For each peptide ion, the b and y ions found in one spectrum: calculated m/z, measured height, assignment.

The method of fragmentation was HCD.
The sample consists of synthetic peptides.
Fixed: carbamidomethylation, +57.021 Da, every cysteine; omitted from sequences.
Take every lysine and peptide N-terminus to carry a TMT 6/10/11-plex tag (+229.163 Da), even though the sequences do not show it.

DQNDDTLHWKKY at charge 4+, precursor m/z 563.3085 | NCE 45
    541.84 : 100 = y4^2
    817.35 : 86 = b5
    345.20 : 82 = b1
    473.26 : 51 = b2
    610.37 : 48 = y5^2
    448.80 : 42 = y3^2
    702.33 : 37 = b4
    539.34 : 34 = y2
    587.30 : 28 = b3
    918.40 : 26 = b6
    407.25 : 12 = y5^3
    1031.48 : 8 = b7
    666.91 : 7 = y6^2
    896.60 : 5 = y3
    182.08 : 3 = y1
    1082.68 : 3 = y4
    717.44 : 2 = y7^2

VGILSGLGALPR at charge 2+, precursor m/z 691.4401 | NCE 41
    1053.64 : 100 = y11
    756.48 : 83 = b6
    926.59 : 81 = b8
    386.26 : 79 = b2
    997.62 : 71 = b9
    499.34 : 64 = b3
    272.17 : 63 = y2
    329.24 : 57 = b1
    883.54 : 48 = y9
    612.43 : 41 = b4
    770.45 : 40 = y8
    175.12 : 32 = y1
    699.46 : 24 = b5
    869.57 : 22 = b7
    683.42 : 21 = y7
    996.62 : 17 = y10
    385.26 : 14 = y3
    513.31 : 14 = y5
    1110.71 : 14 = b10
    456.29 : 8 = y4
    626.40 : 6 = y6

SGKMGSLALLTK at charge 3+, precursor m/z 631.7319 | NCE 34
    595.85 : 100 = b8^2
    652.39 : 82 = b9^2
    560.33 : 50 = b7^2
    477.32 : 48 = y2
    590.41 : 42 = y3
    708.94 : 37 = b10^2
    503.79 : 29 = b6^2
    376.28 : 28 = y1
    703.49 : 25 = y4
    774.53 : 21 = y5
    581.86 : 11 = y9^2
    759.46 : 11 = b11^2
    431.76 : 7 = b4^2
    460.28 : 7 = b5^2
    789.00 : 7 = y11^2
    317.20 : 5 = b1
    366.24 : 5 = b3^2
    887.61 : 3 = y6
    352.25 : 2 = y4^2
    1031.67 : 2 = y8
    1190.70 : 2 = b8
    1303.78 : 1 = b9